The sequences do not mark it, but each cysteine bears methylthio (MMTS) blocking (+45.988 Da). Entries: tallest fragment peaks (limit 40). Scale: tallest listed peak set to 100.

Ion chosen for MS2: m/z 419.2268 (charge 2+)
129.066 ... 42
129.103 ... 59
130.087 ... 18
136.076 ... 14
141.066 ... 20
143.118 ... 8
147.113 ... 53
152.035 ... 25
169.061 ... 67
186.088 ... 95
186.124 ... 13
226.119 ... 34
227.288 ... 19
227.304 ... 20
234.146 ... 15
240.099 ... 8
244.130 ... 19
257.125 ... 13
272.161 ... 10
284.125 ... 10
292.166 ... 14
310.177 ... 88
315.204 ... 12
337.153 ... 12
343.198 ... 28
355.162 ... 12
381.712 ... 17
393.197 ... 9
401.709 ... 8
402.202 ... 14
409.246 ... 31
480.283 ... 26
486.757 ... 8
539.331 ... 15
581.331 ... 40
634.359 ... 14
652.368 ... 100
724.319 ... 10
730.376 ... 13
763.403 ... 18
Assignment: GQATAVYK (confidence 99%)
Molecular formula: C37H60N10O12 | Monoisotopic mass: 836.4392 Da | Mass error: -0.2 ppm | Backbone bonds with an ion: 6 of 7 | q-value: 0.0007 | Observed mass: 836.439 Da
Fragment ions: 129.103 y_1-H2O; 130.087 y_1-NH3; 136.076 Imm-Y; 147.113 y_1; 169.061 b_2-NH3; 186.088 b_2; 226.119 internal ATA-H2O; 240.099 b_3-NH3; 244.130 internal ATA; 257.125 b_3; 272.161 internal TAV; 292.166 y_2-H2O; 310.177 y_2; 343.198 internal ATAV; 381.712 y_7-H2O^2+; 409.246 y_3; 480.283 y_4; 581.331 y_5; 634.359 y_6-H2O; 652.368 y_6; 763.403 y_7-NH3

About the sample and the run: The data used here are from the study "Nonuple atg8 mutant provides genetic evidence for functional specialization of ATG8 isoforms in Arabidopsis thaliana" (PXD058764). This sample is of Arabidopsis thaliana origin. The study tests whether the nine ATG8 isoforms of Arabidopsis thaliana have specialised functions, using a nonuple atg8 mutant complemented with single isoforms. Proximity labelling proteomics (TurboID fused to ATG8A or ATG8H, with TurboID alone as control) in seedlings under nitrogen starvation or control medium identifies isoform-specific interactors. Recorded for this sample: strain: Col-0; material: seedlings, 7-day-old; extract: streptavidin pull-down of biotinylated proteins, on-bead trypsin digest. Proteolysis was carried out with trypsin. Setup: Orbitrap Exploris 480, HCD.